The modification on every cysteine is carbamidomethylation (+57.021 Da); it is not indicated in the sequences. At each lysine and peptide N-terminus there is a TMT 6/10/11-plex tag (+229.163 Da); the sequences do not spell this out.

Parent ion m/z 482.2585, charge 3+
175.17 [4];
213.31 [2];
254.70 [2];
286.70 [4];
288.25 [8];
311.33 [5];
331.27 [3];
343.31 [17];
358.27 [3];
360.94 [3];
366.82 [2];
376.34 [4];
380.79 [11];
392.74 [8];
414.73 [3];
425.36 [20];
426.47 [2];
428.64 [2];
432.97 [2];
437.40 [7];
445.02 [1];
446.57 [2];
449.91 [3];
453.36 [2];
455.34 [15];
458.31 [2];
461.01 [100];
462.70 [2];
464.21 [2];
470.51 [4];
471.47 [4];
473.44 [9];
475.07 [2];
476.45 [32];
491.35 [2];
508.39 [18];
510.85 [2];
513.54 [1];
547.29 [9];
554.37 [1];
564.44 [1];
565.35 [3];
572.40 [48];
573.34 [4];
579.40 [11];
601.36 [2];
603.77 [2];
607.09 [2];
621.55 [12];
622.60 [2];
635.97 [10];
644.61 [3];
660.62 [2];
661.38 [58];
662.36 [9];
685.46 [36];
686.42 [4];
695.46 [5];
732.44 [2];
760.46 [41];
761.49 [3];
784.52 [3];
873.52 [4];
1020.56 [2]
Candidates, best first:
1) MDANVLM[+15.9949]HLR, 99%
Mods: oxidation on M7; Elemental formula: C58[13C]4H106N17[15N]O17S2; Calculated mass: 1443.7529 Da; Precursor error: +0.5 ppm; Observed mass: 1443.754 Da; Order not fixed by the main ion series: M1-A3
Fragment annotation:
m/z 175.17: y1
m/z 213.31: y3^2
m/z 286.70: y4^2
m/z 288.25: y2
m/z 343.31: y5^2
m/z 380.79: b5^2
m/z 392.74: y6^2
m/z 425.36: y3
m/z 426.47: y3 13C
m/z 437.40: b6^2
m/z 449.91: y7^2
m/z 510.85: b7^2
m/z 547.29: b3
m/z 572.40: y4
m/z 573.34: y4 13C
m/z 579.40: b8^2
m/z 635.97: b9^2
m/z 661.38: b4
m/z 662.36: b4 13C
m/z 685.46: y5
m/z 686.42: y5 13C
m/z 760.46: b5
m/z 761.49: b5 13C
m/z 784.52: y6
m/z 873.52: b6
m/z 1020.56: b7

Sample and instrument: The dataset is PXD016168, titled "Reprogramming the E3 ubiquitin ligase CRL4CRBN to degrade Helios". Sample: Homo sapiens. The digestion used trypsin. Recorded with CID fragmentation (instrument: Orbitrap Fusion Lumos). Fragments were measured at unit resolution, so match them within 0.5 m/z.